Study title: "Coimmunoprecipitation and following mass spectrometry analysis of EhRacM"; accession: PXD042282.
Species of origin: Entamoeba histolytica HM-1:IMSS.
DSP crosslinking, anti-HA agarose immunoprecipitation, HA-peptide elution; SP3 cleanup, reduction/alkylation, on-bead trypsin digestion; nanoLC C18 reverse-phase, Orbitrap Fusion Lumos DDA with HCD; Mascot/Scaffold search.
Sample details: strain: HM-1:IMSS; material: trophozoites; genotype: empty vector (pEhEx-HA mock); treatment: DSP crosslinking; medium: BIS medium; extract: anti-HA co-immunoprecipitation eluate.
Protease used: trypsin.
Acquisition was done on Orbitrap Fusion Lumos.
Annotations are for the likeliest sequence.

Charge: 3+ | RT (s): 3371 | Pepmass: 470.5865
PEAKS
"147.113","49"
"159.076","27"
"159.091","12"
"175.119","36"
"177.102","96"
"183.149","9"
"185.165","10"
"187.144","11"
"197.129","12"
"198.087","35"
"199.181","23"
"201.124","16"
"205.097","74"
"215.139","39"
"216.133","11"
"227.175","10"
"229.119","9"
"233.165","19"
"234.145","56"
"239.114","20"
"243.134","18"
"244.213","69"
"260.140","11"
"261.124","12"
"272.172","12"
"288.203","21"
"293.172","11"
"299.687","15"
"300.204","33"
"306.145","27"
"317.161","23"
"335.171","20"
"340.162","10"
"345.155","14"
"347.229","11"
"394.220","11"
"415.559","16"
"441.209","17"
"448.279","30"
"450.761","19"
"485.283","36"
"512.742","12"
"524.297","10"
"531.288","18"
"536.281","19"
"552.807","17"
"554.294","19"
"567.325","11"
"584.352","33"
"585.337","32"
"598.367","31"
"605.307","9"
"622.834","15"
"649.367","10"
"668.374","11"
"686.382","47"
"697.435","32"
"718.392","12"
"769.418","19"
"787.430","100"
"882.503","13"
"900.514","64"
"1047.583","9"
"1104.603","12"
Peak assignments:
y1+ +K	147.113
y2+ +S	234.145
y3+ +I	347.229
y4+ +T	448.279
y5+ +H	585.337
y5++	293.172
y6+ +T	686.382
y7+ +T	787.430
y7++	394.220
y8+ +L	900.514
y8++	450.761
y9+ +F	1047.583
y9++	524.297
y10+ +G	1104.603
y10++	552.807
b2+ +FG	205.097
b3+ +T	306.145
y2-H2O+	216.133
y5-H2O+	567.325
y6-H2O+	668.374
y7-H2O+	769.418
y8-H2O+	882.503
y12-H2O++	622.834
b4-H2O+	345.155
b6-H2O+	605.307
a2+	177.102
internal-GT	159.076
internal-LT-CO	187.144
internal-LT-H2O	197.129
internal-IS	201.124
internal-LT	215.139
internal-TH	239.114
internal-TTH	340.162
internal-TTHT	441.209
Suggested sequence: FGTGFLTTHTISK
Match confidence: confident
Modified residues: none
Molecular formula: C65H100N16O19
Theoretical neutral mass: 1408.7351 Da
Precursor mass error: +1.8 ppm
Share of listed intensity explained: 59%
Bond coverage: 11 of 12
Source protein: Uncharacterized protein (EHI_023330, C4LUP4)
Neutral mass: 1408.738 Da
Stretches of unproven order: F1-G2